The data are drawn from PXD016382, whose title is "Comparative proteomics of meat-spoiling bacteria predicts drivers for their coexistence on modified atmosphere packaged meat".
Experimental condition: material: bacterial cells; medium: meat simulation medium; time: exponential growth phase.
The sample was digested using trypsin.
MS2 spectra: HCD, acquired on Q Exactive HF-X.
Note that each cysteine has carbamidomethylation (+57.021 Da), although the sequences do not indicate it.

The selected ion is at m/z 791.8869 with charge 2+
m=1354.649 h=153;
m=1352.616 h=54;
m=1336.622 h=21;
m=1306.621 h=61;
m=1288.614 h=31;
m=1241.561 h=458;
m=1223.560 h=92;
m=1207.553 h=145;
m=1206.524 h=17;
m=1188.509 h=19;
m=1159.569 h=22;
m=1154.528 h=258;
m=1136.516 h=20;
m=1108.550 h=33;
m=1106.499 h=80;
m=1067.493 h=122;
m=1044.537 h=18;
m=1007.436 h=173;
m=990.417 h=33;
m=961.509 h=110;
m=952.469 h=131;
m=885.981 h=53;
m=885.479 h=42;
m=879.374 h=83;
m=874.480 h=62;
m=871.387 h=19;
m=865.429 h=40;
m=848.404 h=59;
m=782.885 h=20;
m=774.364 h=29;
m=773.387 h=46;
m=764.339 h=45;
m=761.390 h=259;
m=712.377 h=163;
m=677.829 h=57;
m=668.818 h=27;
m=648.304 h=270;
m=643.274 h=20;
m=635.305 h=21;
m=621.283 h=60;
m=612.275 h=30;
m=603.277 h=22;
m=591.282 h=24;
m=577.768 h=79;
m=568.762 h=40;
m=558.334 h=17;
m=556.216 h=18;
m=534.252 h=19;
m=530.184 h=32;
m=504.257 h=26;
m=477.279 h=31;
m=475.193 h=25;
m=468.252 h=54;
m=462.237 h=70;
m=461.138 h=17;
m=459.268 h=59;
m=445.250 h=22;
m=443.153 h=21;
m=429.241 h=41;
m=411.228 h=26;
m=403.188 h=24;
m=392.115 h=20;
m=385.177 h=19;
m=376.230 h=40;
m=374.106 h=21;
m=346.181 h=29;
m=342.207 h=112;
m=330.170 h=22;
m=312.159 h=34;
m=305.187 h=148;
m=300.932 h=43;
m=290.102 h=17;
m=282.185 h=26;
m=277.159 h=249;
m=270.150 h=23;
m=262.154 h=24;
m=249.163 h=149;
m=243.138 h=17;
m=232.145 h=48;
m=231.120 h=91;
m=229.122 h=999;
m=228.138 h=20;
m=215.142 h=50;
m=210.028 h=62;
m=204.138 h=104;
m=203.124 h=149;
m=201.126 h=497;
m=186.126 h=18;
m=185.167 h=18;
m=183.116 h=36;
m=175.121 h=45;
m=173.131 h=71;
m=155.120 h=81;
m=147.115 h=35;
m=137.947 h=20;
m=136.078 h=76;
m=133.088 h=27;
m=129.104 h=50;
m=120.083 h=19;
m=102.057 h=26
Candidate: IYVTVQDEMNQSR [0.90]
Error: +8.5 ppm
Peak identities:
102.057  Imm-E
136.078  Imm-Y
175.121  y1
249.163  a2
262.154  y2
277.159  b2
376.230  b3
459.268  b4-H2O
477.279  b4
504.257  y4
558.334  b5-H2O
635.305  y5
764.339  y6
782.885  precursor-H2O²⁺
879.374  y7
990.417  y8-NH3
1007.436  y8
1106.499  y9
1207.553  y10
1288.614  y11-H2O
1306.621  y11